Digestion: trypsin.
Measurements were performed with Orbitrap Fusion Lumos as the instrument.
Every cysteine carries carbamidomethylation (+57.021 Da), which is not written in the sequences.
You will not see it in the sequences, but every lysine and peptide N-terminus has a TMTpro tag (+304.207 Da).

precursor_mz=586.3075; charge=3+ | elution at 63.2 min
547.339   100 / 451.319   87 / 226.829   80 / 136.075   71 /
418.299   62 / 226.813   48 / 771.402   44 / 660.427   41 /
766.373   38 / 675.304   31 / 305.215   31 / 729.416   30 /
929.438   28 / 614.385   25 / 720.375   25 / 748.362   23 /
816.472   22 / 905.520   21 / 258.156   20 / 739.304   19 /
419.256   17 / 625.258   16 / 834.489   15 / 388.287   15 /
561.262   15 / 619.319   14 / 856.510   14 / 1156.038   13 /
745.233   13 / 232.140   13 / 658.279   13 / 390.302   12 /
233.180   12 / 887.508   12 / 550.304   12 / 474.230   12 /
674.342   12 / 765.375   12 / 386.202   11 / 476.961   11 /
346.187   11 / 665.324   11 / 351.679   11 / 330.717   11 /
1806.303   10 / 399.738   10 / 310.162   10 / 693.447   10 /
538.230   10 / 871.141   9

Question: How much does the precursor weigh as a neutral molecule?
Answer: First m/z − 1.00728, then × 3: 1755.901 Da.

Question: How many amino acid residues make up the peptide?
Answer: Number of residues: 13.

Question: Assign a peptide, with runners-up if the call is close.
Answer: IEISSALNSTDM[Oxidation]R
P(correct): 99%
Alternatives: n/a

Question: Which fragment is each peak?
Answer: 538.230 y(4), 625.258 y(5), 739.304 y(6), 418.299 b(1), 547.339 b(2), 660.427 b(3), 834.489 b(5), 905.520 b(6), 258.156 y(2)-64, 474.230 y(4)-64, 561.262 y(5)-64, 675.304 y(6)-64, 816.472 b(5)-18, 887.508 b(6)-18, 390.302 a(1), 386.202 int. SALN, 305.215 tag ion

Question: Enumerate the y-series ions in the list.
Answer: y4, y5 and y6.

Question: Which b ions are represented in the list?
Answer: b1, b2, b3, b5 and b6.

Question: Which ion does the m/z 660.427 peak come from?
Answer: The m/z 660.427 peak is b(3), meaning the first 3 residues (IEI), charge 1+.

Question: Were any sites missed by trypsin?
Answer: Missed sites: 0.